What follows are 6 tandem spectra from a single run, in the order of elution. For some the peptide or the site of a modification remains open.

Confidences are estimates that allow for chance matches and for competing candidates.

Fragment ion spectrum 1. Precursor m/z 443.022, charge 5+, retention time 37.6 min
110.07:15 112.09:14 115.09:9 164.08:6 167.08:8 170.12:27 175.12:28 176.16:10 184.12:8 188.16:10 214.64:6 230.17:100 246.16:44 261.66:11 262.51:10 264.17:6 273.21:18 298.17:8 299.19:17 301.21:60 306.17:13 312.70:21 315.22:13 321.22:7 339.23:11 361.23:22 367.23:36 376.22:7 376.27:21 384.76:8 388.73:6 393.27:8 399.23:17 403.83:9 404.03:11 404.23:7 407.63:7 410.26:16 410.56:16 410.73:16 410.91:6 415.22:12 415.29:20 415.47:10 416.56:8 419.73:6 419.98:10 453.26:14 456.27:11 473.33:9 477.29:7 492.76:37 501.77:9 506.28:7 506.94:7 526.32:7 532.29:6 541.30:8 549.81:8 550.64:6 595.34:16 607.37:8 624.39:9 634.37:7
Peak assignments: y1 376.27; y3^2+ 315.22; y4^2+ 393.27; y4^3+ 262.51; b1 367.23; b1^2+ 184.12; b3 595.34; b3^2+ 298.17; b4^2+ 376.22; y4-17^2+ 384.76; y7-98^2+ 549.81; b5-98^2+ 410.73; a1 339.23; immonium H 110.07; immonium R-17 112.09; intact tag 230.17
Potential peptides:
1) [TMT6plex]-HLDRS[Phospho]PES[Phospho]DRPRK[TMT6plex], 0.99
Elemental formula: C81[13C]8H151N27[15N]2O32P2; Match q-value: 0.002

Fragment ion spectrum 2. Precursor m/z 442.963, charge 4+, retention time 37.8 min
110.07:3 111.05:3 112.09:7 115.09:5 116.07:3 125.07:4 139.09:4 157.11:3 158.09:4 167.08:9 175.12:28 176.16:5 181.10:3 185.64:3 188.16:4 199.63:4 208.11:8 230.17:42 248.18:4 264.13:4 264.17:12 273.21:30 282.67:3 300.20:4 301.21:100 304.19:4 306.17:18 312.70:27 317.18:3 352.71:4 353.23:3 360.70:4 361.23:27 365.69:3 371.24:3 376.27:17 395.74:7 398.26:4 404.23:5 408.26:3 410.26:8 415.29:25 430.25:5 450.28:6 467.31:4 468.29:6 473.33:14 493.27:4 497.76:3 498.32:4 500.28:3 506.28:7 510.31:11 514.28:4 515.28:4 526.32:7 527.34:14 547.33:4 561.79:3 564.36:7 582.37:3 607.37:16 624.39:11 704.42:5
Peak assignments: y1 175.12; y4 527.34; y4^2+ 264.17; y5 624.39; y5^2+ 312.70; y6^2+ 361.23; b1 301.21; b2 398.26; b3 526.32; y1-18 157.11; y1-17 158.09; y4-17 510.31; y5-17 607.37; y5-17^2+ 304.19; y6-17 704.42; y6-17^2+ 352.71; y7-98^2+ 395.74; a1 273.21; a3 498.32; PVR internal 353.23; PPVR internal 450.28; PPPVR internal 547.33; immonium R-17 112.09; intact tag 230.17
Potential peptides:
1) [TMT6plex]-APQT[Phospho]SSS[Phospho]PPPVRR, 0.35
2) [TMT6plex]-APQTS[Phospho]SS[Phospho]PPPVRR, 0.35
3) [TMT6plex]-APQTSS[Phospho]S[Phospho]PPPVRR, 0.25

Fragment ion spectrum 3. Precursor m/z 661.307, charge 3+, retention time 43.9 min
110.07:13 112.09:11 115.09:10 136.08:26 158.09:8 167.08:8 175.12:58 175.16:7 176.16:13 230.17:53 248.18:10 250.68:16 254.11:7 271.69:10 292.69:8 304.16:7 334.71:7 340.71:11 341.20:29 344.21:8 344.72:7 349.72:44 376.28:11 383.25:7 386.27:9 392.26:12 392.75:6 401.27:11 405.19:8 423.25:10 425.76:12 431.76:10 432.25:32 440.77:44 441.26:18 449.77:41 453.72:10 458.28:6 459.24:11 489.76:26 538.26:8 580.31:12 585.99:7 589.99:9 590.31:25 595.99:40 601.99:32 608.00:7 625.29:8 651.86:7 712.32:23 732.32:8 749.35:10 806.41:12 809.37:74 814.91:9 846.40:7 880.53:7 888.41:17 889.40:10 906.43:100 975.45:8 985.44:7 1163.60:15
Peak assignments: y1 175.12; y2 304.16; y4 538.26; y5 625.29; y6 712.32; y7 809.37; y7^2+ 405.19; y8 906.43; y8^2+ 453.72; b1 386.27; b2^2+ 271.69; y1-17 158.09; y8-18 888.41; y8-17 889.40; y9-98 975.45; b4-98^2+ 349.72; b6-98^2+ 489.76; b11-18^2+ 749.35; immonium R-17 112.09; immonium Y 136.08; intact tag 230.17
Potential peptides:
1) [TMT6plex]-RRSS[Phospho]LS[Phospho]PPSSAYER, 0.75
2) [TMT6plex]-RRS[Phospho]SLS[Phospho]PPSSAYER, 0.25

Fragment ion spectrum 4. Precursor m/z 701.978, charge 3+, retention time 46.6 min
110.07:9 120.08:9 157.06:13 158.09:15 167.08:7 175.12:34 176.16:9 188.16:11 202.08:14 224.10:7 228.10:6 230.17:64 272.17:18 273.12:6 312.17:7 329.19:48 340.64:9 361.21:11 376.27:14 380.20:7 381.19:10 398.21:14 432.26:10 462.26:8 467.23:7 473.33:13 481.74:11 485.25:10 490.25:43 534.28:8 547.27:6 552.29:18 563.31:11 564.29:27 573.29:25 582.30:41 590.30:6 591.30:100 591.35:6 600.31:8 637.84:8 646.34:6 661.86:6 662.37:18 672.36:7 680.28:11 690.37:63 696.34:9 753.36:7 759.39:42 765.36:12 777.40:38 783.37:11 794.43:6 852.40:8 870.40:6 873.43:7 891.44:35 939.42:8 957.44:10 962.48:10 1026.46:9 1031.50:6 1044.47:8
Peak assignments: y1 175.12; y3 329.19; y6 680.28; y6^2+ 340.64; b1 361.21; b2 490.25; b3 591.30; b4 690.37; b5 777.40; b6 891.44; b7 962.48; y1-17 158.09; y3-17 312.17; y4-98 398.21; y5-98 485.25; y6-98 582.30; y7-98 696.34; y8-98 783.37; y9-98 870.40; y10-98 957.44; y11-98 1044.47; b3-18 573.29; b4-18 672.36; b5-18 759.39; b6-18 873.43; b8-18 1031.50; a2 462.26; a3 563.31; a4 662.37; SN internal 202.08; SNA internal 273.12; intact tag 230.17
Potential peptides:
1) [TMT6plex]-METVSNASSSSNPSS[Phospho]PGR, 0.95
Elemental formula: C77[13C]4H136N24[15N]O36PS

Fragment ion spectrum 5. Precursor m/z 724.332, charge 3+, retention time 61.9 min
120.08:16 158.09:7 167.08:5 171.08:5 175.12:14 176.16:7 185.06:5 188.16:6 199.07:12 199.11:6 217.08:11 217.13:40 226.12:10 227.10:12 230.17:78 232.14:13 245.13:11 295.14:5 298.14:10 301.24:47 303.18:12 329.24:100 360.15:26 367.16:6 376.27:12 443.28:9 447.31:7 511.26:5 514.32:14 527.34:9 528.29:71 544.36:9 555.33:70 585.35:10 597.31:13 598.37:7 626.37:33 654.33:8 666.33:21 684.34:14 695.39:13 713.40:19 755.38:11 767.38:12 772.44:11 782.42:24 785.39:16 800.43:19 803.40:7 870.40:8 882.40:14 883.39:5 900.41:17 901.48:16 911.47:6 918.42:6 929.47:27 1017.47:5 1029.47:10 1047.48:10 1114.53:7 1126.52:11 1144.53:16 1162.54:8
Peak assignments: y1 175.12; y2 232.14; y3 303.18; y5 528.29; b1 329.24; b3 555.33; b4 626.37; b5 713.40; b6 800.43; b7 929.47; y1-17 158.09; y5-17 511.26; y6-98 597.31; y7-98 684.34; y8-98 785.39; y9-98 900.41; y10-98 1047.48; y11-98 1144.53; b5-18 695.39; b6-18 782.42; b7-18 911.47; a1 301.24; a3 527.34; a4 598.37; a6 772.44; a7 901.48; SE-18 internal 199.07; PE-28 internal 199.11; SE internal 217.08; PF-28 internal 217.13; PQ internal 226.12; PE internal 227.10; PF internal 245.13; PEA internal 298.14; PFD internal 360.15; immonium F 120.08; intact tag 230.17
Potential peptides:
1) [TMT6plex]-VPEASSEPFDTSS[Phospho]PQAGR, 0.95
Elemental formula: C86[13C]4H141N23[15N]O36P

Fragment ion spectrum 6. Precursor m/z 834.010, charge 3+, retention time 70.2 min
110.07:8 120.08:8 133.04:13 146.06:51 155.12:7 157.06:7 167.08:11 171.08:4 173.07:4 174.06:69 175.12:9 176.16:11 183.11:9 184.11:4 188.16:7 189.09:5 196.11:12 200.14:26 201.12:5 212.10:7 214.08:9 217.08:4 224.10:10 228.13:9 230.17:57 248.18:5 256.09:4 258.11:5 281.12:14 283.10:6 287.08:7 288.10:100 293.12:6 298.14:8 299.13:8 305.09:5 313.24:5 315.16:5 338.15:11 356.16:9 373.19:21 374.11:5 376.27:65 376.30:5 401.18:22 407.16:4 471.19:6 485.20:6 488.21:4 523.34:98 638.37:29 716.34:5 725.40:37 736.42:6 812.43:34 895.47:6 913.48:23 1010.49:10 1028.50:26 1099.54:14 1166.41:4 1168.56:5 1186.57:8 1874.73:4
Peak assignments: y1 376.27; y2 523.34; y3 638.37; y4 725.40; y5 812.43; y6 913.48; y7 1028.50; y8 1099.54; y9 1186.57; b1 174.06; b2 288.10; b3 401.18; b4 488.21; y6-18 895.47; y7-18 1010.49; y9-18 1168.56; b4-17 471.19; a1 146.06; a3 373.19; TS-18 internal 171.08; IS-18 internal 183.11; PN-28 internal 184.11; TS internal 189.09; NI-28 internal 200.14; IS internal 201.12; PN internal 212.10; DT internal 217.08; NI internal 228.13; PNS-18 internal 281.12; SC[Carbamidomethyl]G-18 internal 287.08; PNS internal 299.13; SC[Carbamidomethyl]G internal 305.09; NIS internal 315.16; PNSAD internal 485.20; immonium F 120.08; immonium C(cam) 133.04; intact tag 230.17
Potential peptides:
1) [Acetyl]-MNISGSSC[Carbamidomethyl]GS[Phospho]PNSADTSSDFK[TMT6plex], 0.70
2) [Acetyl]-MNISGSS[Phospho]C[Carbamidomethyl]GSPNSADTSSDFK[TMT6plex], 0.10
3) [Acetyl]-MNISGS[Phospho]SC[Carbamidomethyl]GSPNSADTSSDFK[TMT6plex], 0.10

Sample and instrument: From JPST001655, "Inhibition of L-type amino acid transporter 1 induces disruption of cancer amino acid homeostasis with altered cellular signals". This sample is of Homo sapiens origin. Tryptic phosphopeptides enriched by Fe(III)-IMAC, TMT 10-plex labeled, mixed, high pH C18 fractionated; nano LC-MS/MS on Q Exactive, MS2-based TMT quantitation. Sample details: material: biliary tract cancer cells; strain: KKU-055; time: 30 min; extract: Fe(III)-IMAC phosphopeptide enrichment. Cleavage enzyme: trypsin. The data come from Q Exactive.